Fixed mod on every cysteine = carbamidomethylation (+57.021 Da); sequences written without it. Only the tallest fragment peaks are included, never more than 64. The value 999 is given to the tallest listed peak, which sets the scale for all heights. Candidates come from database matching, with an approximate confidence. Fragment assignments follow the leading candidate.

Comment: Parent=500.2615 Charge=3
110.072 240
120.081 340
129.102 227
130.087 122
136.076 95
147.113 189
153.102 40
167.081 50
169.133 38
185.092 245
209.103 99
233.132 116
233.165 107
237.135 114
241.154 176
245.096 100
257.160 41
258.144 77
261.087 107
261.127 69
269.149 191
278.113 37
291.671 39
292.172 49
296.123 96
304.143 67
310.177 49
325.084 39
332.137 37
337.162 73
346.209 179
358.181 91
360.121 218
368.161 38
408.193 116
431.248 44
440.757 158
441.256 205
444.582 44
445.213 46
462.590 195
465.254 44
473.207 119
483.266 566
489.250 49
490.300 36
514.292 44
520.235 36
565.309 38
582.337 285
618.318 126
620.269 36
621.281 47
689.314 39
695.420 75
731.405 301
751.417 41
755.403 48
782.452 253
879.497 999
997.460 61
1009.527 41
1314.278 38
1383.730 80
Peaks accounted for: 110.072 = H immonium | 120.081 = F immonium | 129.102 = y1-18 | 130.087 = y1-17 | 147.113 = y1 | 185.092 = a2 | 209.103 = internal HA | 233.132 = internal M(+15.99)L-28 | 237.135 = internal VH | 245.096 = internal PM(+15.99) | 257.160 = y2-18 | 258.144 = y2-17 | 261.127 = internal M(+15.99)L | 291.671 = y5^2 | 296.123 = b3-64 | 337.162 = internal HAQ | 346.209 = y3 | 358.181 = internal PM(+15.99)L | 360.121 = b3 | 408.193 = internal M(+15.99)LF | 431.248 = y8-18^2 | 445.213 = a4 | 465.254 = y4-18 | 473.207 = b4 | 483.266 = y4 | 565.309 = y5-17 | 582.337 = y5 | 620.269 = b5 | 695.420 = y6 | 782.452 = y7 | 879.497 = y8 | 1383.730 = y12
Plausible peptides:
1. DPM(+15.99)LFPSLVHAQK - 99%
Precursor mass error: -1.5 ppm
Bonds covered: 10 of 12
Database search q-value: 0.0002
Measured neutral mass: 1497.763 Da
Residues the ladder does not order: P2-M3, A11-Q12

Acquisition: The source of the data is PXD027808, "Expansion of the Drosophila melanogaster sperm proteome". The sample originates from Drosophila melanogaster. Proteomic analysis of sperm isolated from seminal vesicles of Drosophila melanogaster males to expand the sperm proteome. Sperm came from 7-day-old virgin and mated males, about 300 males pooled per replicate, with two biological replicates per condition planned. Sample conditions: strain: w1118; material: sperm from seminal vesicles; time: 7 days old; medium: cornmeal medium. Proteolytic enzyme: trypsin. Spectra were acquired on Q Exactive.